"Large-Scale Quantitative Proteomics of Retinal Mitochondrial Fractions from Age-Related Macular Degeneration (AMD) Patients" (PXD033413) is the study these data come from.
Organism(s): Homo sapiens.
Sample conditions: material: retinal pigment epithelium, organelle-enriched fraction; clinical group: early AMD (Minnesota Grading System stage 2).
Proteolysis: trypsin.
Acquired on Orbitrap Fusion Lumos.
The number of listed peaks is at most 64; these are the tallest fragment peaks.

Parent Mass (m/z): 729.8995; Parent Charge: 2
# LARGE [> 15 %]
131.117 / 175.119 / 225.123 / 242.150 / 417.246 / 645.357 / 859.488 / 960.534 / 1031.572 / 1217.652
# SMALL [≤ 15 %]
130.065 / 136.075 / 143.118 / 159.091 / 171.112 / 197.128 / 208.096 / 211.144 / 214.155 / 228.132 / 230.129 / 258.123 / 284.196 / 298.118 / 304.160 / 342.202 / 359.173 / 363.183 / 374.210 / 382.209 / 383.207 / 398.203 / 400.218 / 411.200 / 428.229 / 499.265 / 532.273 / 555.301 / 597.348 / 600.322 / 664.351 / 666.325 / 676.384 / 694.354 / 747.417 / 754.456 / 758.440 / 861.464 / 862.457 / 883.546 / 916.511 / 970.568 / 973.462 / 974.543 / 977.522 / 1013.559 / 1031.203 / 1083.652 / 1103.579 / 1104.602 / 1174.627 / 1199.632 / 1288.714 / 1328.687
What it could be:
#1 LQWATTILDIER (confidence 99%)
Theoretical neutral mass: 1457.7878 Da | Mass error: -2.3 ppm | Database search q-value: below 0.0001 | From protein: Transient receptor potential cation channel subfamily V member 4 (TRPV4, Q9HBA0) | Protein positions: 735-746 | Taxon: Homo sapiens
Assignments:
- 159.091: imm(W)
- 175.119: y1
- 214.155: a2
- 225.123: b2-17
- 230.129: int(WA-28)
- 242.150: b2
- 258.123: int(WA)
- 304.160: y2
- 342.202: int(ILD)
- 359.173: int(WAT)
- 400.218: y3-17
- 411.200: b3-17
- 417.246: y3
- 428.229: b3
- 499.265: b4
- 532.273: y4
- 645.357: y5
- 664.351: y11-18^2+
- 758.440: y6
- 859.488: y7
- 960.534: y8
- 1013.559: y9-18
- 1031.572: y9
- 1199.632: y10-18
- 1217.652: y10
- 1328.687: y11-17